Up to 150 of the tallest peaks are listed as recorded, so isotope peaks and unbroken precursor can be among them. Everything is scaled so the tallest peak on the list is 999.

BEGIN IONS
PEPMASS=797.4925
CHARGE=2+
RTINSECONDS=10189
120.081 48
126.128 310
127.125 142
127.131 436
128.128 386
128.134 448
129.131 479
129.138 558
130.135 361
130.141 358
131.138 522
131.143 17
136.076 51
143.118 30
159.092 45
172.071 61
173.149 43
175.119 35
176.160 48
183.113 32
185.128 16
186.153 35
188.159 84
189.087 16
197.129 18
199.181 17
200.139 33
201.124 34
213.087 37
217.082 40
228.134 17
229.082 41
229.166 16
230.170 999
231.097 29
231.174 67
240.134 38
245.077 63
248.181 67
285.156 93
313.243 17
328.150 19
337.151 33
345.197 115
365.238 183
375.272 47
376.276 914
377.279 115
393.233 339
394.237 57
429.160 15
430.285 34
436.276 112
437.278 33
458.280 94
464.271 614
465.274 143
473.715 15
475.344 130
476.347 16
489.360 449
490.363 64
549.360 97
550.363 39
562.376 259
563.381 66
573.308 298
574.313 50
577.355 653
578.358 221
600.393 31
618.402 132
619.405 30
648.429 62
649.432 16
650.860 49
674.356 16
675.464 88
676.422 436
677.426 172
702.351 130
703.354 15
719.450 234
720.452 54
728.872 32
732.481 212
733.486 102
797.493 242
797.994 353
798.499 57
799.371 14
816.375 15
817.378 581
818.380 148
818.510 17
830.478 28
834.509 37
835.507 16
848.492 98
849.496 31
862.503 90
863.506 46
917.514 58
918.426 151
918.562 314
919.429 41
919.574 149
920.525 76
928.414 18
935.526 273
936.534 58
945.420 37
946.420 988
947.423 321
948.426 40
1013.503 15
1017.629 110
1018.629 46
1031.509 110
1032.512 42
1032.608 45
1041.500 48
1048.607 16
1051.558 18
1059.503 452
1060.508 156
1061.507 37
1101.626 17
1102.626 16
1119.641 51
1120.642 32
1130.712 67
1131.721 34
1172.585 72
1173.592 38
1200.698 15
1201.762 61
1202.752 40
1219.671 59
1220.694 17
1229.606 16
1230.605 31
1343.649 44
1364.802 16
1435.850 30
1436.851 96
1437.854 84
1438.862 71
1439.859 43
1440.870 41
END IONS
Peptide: (tmt)-YALVWGLSVK(tmt)
Confidence in the match: very strong
PTMs: a TMT 6/10/11-plex tag on the N-terminus and a TMT 6/10/11-plex tag on K10
Share of listed intensity explained: 61%
Cleavages seen: 9 of 9
From protein: Developmentally-regulated GTP-binding protein 1 (DRG1, Q9Y295)
Organism: Homo sapiens
Neutral mass: 1592.970 Da
Residues the ladder does not order: none
Fragment matches: 230.170 -> cleaved tag, 376.276 -> y1, 577.355 -> b3, 464.271 -> b2, 129.138 -> reporter, 131.138 -> reporter, 129.131 -> reporter, 128.134 -> reporter, 127.131 -> reporter, 676.422 -> b4, 128.128 -> reporter, 130.135 -> reporter, 130.141 -> reporter, 797.994 -> parent++ isotope, 393.233 -> b1, 918.562 -> y6, 126.128 -> reporter, 562.376 -> y3, 797.493 -> parent++, 578.358 -> b3 isotope, 732.481 -> y5, 365.238 -> a1, 677.426 -> b4 isotope, 465.274 -> b2 isotope, 127.125 -> reporter, 475.344 -> y2, 377.279 -> y1 isotope, 436.276 -> a2, 1017.629 -> y7, 733.486 -> y5 isotope, 549.360 -> a3, 862.503 -> b5, 675.464 -> y4, 231.174 -> cleaved tag isotope, 1130.712 -> y8, 563.381 -> y3 isotope, 648.429 -> a4, 394.237 -> b1 isotope, 798.499 -> parent++ 2nd isotope, 136.076 -> imm(Y), 1119.641 -> b8, 1018.629 -> y7 isotope, 863.506 -> b5 isotope, 1032.608 -> b7, 159.092 -> imm(W), 550.363 -> a3 isotope, 834.509 -> a5, 201.124 -> LS internal, 1131.721 -> y8 isotope, 437.278 -> a2 isotope, 183.113 -> LS-H2O internal, 1120.642 -> b8 isotope, 131.143 -> reporter, 1101.626 -> b8-H2O, 649.432 -> a4 isotope, 476.347 -> y2 isotope, 185.128 -> AL internal, 835.507 -> a5 isotope, 1102.626 -> b8-H2O isotope, 1200.698 -> b9-H2O

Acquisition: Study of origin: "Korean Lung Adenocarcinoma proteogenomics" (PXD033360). The material is from Homo sapiens. Sample details: material: lung tissue; clinical group: never-smoker lung adenocarcinoma without EGFR or ALK alteration; extract: tryptic peptides, high-pH reversed-phase fraction, global proteome; fraction: 11. Digestion: trypsin. Recorded with HCD fragmentation (instrument: Q Exactive).